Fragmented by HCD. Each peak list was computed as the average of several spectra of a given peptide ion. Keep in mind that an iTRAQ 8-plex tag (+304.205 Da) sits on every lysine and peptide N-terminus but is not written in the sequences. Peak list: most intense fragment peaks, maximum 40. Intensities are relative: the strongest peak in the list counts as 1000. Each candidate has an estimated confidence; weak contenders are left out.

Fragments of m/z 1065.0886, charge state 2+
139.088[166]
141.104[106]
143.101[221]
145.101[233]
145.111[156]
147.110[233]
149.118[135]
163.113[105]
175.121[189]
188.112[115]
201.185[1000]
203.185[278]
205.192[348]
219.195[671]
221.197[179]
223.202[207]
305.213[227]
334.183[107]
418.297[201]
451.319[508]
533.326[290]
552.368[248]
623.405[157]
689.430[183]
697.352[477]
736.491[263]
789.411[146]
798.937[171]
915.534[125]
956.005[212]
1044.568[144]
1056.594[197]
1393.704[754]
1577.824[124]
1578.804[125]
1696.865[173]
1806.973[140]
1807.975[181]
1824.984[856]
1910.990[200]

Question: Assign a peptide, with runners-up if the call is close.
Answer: IDRPEEYADIATK (99%)

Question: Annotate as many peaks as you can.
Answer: [(305.213, "tag ion"), (418.297, "b1"), (451.319, "y1"), (533.326, "b2"), (552.368, "y2"), (623.405, "y3"), (689.430, "b3"), (697.352, "b9++"), (736.491, "y4"), (789.411, "b11++"), (798.937, "y11++"), (915.534, "b5"), (1044.568, "b6"), (1056.594, "precursor-NH3++"), (1393.704, "b9"), (1577.824, "b11"), (1578.804, "b11 isotope")]

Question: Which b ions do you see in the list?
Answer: b1, b2, b3, b5, b6, b9 and b11.